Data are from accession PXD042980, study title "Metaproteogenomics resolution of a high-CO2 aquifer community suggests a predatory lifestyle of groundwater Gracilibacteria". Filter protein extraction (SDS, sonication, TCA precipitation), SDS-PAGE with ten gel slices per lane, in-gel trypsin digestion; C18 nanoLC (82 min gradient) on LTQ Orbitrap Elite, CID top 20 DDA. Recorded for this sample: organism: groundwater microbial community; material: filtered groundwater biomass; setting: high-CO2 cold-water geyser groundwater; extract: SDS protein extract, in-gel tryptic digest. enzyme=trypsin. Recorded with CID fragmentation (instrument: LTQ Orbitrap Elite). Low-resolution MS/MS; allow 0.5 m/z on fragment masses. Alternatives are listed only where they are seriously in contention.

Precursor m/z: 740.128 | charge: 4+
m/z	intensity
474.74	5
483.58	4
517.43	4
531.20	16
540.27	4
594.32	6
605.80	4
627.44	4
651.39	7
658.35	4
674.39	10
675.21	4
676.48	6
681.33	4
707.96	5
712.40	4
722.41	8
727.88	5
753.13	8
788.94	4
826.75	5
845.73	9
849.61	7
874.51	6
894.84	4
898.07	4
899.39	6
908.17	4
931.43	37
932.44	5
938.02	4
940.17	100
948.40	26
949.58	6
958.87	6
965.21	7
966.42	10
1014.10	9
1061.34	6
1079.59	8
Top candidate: M[+15.9949]VFAGELDSLPEQAFYLVGSIDEVIAK 90%
Calculated mass: 2956.4780 Da
Explained intensity: 61%
Cleavages seen: 7 of 26
Precursor neutral mass: 2956.483 Da
Residues whose order the peaks leave open: M1-E6, L7-S9, P11-A14, F15-V18, S20-I21, D22-K27
Annotation: y17++ 940.17, y9 931.43, b9-H2O 948.40, y6 674.39, b9 966.42, b18++ 1014.10, b14++ 753.13, b10 1079.59, b6 651.39, b9-H2O iso1 949.58, y8 874.51, y9 iso1 932.44, y6 iso1 675.21